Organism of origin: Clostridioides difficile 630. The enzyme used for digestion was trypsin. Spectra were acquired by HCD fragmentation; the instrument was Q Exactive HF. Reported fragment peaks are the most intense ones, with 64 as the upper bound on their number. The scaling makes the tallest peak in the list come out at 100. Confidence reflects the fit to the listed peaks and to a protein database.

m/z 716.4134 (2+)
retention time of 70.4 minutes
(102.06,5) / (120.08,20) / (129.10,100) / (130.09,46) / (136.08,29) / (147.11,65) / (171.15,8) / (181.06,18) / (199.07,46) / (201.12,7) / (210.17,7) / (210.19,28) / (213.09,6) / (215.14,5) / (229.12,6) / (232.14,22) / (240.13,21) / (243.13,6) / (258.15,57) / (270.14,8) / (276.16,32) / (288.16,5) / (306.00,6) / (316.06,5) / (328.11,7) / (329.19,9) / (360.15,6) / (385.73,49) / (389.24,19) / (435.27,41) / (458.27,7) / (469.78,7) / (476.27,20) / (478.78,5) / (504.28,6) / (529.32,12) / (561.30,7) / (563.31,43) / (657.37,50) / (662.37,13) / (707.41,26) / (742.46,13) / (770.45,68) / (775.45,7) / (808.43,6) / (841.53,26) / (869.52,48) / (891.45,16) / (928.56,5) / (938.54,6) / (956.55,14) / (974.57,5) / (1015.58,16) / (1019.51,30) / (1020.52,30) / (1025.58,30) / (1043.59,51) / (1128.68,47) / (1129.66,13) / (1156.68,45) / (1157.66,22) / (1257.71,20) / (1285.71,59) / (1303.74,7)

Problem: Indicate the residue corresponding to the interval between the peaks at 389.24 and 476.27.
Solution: Peak-to-peak difference 87.03; matches serine (S), residue mass 87.03.

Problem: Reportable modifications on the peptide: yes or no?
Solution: None to report.

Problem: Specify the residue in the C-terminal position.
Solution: It is lysine (K).

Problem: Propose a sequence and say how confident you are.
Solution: RSTIAQLVSSLEK
Probability correct: 99%
Next best: none in contention

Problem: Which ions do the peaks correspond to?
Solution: 129.10 y1-H2O; 770.45 b7; 147.11 y1; 1285.71 b12; 258.15 y2-H2O; 1043.59 b10; 657.37 b6; 385.73 b7²⁺; 869.52 b8; 1128.68 a11; 130.09 y1-NH3; 1156.68 b11; 563.31 y5; 435.27 b8²⁺; 276.16 y2; 1025.58 b10-H2O; 841.53 a8; 707.41 p-H2O²⁺; 1257.71 y12-H2O; 476.27 y4; 389.24 y3; 1015.58 a10; 956.55 b9; 742.46 a7; 662.37 y6; 529.32 b5; 329.19 b6²⁺; 270.14 internal-SSL-H2O; 201.12 internal-SL; 469.78 b9-H2O²⁺; 458.27 b4; 775.45 y7; 938.54 b9-H2O; 243.13 internal-LE; 288.16 internal-SSL; 102.06 Imm-E; 478.78 b9²⁺; 215.14 internal-TI; 928.56 a9

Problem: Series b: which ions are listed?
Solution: b4, b5, b6, b7, b8, b9, b10, b11 and b12.

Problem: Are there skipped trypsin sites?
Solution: 1, located after R1.